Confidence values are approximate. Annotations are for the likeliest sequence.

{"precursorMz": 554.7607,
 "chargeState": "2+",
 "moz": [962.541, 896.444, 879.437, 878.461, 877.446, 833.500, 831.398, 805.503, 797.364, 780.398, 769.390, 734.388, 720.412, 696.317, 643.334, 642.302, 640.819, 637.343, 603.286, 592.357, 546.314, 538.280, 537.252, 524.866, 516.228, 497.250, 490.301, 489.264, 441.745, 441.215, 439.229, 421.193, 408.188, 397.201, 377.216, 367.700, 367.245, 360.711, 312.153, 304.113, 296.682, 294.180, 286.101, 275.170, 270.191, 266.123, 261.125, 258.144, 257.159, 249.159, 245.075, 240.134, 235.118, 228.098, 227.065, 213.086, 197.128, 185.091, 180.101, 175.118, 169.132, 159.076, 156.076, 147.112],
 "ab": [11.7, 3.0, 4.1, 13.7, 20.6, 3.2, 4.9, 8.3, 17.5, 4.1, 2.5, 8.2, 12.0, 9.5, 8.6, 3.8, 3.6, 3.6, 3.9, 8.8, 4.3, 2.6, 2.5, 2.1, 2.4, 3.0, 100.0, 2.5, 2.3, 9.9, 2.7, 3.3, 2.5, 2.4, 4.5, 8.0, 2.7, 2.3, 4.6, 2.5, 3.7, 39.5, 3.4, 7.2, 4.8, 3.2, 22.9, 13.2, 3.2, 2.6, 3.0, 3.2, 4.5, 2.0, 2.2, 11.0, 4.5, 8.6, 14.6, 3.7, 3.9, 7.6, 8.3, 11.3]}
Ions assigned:
* 156.08 = y1 +H
* 421.19 = y3 +HQ
* 696.32 = y5 +FQ
* 797.36 = y6 +T
* 896.44 = y7 +V
* 497.25 = y8++ +P
* 213.09 = b2 +DP
* 312.15 = b3 +V
* 266.12 = y2-H2O
* 185.09 = a2
Best match: DPVTFQHQH
Est. probability: 80%
Neutral mass: 1107.507 Da

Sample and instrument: Sample species: Homo sapiens. Recorded for this sample: strain: HCT116; material: cells; treatment: doxorubicin and biotin; dose: doxorubicin 1 µM; biotin 50 µM; time: 24 h; medium: McCoy's 5A with dialyzed FBS; extract: streptavidin enrichment of biotinylated proteins. The protease used was trypsin. Instrument of acquisition: Q Exactive. Charge deconvolution was applied to those fragments whose charge was readable.